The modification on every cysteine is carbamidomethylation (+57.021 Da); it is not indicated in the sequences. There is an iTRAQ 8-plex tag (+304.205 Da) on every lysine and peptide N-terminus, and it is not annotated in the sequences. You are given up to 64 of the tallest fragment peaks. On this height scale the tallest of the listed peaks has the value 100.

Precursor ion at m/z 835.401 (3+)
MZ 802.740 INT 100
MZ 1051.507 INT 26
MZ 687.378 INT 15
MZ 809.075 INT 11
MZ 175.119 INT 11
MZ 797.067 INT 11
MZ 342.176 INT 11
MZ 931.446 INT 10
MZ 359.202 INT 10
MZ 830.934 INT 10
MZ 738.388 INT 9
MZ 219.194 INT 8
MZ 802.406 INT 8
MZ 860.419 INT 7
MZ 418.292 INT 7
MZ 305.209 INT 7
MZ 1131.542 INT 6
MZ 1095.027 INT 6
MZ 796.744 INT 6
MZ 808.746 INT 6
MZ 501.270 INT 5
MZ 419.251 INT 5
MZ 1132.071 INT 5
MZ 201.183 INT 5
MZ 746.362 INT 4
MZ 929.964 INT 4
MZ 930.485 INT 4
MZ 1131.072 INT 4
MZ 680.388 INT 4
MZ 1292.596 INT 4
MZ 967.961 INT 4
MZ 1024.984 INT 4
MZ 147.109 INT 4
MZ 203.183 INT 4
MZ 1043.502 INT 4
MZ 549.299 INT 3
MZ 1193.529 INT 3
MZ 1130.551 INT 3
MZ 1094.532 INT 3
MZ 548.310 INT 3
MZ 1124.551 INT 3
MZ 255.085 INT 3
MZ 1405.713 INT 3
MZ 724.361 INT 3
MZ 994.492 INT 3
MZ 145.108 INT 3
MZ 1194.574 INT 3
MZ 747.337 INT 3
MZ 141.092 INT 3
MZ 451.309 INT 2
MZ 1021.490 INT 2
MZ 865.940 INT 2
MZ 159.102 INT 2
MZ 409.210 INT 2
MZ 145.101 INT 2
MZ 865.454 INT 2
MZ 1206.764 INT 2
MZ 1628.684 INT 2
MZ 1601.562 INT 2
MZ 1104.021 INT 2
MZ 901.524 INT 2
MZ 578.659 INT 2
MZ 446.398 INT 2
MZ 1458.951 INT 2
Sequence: NEES(ph)VRLVFDEDNTLPSR, almost certain
Elemental formula: C96[13C]7H167N29[15N]O40P | Monoisotopic mass: 2503.1899 Da | Explained intensity: 55% | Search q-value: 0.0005 | Source protein: Uncharacterized protein (PHATRDRAFT_44461, B7FU70) | Location: 46-63 | Taxon: Phaeodactylum tricornutum | Observed mass: 2503.181 Da | Residues whose order the peaks leave open: E2-S4, V5-R6, F9-D10, N13-L15, P16-S17
Fragment ions:
* 175.119 = y1 +R
* 359.202 = y3 +PS
* 687.378 = y6 +NTL
* 802.406 = y7 +D
* 931.446 = y8 +E
* 1193.529 = y10 +FD
* 1292.596 = y11 +V
* 1405.713 = y12 +L
* 830.934 = y14²⁺ +VR
* 419.251 = b1 +N
* 342.176 = y3-NH3
* 865.454 = y15-H3PO4²⁺
* 929.964 = y16-H3PO4²⁺
* 994.492 = y17-H3PO4²⁺
* 746.362 = b4-H3PO4
* 501.270 = b6-H3PO4²⁺
* 1194.574 = b7-H2O
* 738.388 = b10-H3PO4²⁺
* 860.419 = b12-H3PO4²⁺
* 967.961 = b14-H3PO4²⁺
* 802.740 = parent-H3PO4³⁺

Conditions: Species sampled: Phaeodactylum tricornutum. Sample conditions: material: cells. The peptides come from proteins digested with trypsin. MS used: LTQ Orbitrap Velos.